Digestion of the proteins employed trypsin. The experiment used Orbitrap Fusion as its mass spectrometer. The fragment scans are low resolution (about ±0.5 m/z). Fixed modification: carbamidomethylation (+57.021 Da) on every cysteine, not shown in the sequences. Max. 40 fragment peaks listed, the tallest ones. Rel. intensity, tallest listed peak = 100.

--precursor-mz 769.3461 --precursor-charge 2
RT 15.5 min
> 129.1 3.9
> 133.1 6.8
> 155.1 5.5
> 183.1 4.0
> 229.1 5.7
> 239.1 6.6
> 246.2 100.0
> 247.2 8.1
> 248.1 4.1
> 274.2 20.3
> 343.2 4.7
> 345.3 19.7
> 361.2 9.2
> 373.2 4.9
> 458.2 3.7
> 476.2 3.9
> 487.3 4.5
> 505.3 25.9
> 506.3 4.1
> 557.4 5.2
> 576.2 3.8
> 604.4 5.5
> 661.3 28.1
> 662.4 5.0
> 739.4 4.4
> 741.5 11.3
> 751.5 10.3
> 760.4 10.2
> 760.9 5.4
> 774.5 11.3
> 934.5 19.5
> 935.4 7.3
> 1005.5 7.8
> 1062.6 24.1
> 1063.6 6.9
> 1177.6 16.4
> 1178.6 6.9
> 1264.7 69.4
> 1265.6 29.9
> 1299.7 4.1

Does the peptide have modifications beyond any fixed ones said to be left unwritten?
No.

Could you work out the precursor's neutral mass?
Result 1536.678 Da; calc: (m/z − 1.00728) × 2.

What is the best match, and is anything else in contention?
CISDGACIGVCPTK [confident, 99%]

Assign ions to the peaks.
y1-H2O 129.1 | a1 133.1 | a2 246.2 | b2 274.2 | b3-H2O 343.2 | y3 345.3 | b3 361.2 | b4-H2O 458.2 | b4 476.2 | y4-H2O 487.3 | y4 505.3 | y4+i 506.3 | a6 576.2 | y6 661.3 | y6+i 662.4 | parent-H2O^2 760.4 | y7 774.5 | y8 or b9 934.5 | y10 1062.6 | y10+i 1063.6 | y11 1177.6 | y11+i 1178.6 | y12 1264.7 | y12+i 1265.6

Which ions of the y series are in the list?
y3, y4, y6, y7, y10, y11 and y12.

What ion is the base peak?
m/z 246.2 represents a2, namely the first 2 residues (CI), charge 1+, minus CO.